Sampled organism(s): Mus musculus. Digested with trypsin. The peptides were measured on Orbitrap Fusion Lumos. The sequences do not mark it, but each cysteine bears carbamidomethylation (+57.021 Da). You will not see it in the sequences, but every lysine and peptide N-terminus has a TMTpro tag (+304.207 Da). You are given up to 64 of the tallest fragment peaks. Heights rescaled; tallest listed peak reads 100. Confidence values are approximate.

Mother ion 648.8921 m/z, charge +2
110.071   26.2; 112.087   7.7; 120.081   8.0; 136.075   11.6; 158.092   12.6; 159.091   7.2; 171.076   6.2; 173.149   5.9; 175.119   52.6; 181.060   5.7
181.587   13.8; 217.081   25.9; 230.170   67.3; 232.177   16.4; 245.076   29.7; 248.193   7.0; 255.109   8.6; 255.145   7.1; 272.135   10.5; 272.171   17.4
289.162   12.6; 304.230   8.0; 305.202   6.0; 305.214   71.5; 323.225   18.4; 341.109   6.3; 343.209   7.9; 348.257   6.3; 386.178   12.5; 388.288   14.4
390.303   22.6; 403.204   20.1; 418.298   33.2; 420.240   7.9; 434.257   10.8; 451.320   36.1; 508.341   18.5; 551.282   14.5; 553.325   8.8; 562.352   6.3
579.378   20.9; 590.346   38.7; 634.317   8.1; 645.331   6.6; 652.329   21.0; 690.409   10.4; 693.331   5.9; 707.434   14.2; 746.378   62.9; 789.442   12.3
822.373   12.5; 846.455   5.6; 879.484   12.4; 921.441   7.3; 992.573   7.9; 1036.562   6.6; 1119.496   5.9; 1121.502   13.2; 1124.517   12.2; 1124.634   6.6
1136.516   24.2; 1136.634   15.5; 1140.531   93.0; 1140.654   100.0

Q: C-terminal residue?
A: K = lysine.

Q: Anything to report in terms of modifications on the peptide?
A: Modifications to report: none.

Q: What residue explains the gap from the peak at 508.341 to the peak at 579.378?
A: gap=71.037; residue=alanine (A); residue mass=71.037

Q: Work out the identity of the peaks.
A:
cleaved tag 305.21
a1+ 390.30
b1+ 418.30
y1+ 451.32
y2+ 508.34
a3+ 562.35
y3+ 579.38
b3+ 590.35
y4-NH3+ 690.41
y4+ 707.43
b5+ 789.44
y6+ 879.48

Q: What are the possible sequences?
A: LGDQAGK (confidence 0.99)

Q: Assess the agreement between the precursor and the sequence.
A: The calculated m/z is 648.8920, so the error is +0.2 ppm.

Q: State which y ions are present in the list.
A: y1, y2, y3, y4 and y6.

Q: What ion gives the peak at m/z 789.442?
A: Peak at m/z 789.442, assigned b5+: the first 5 residues (LGDQA), charge 1+.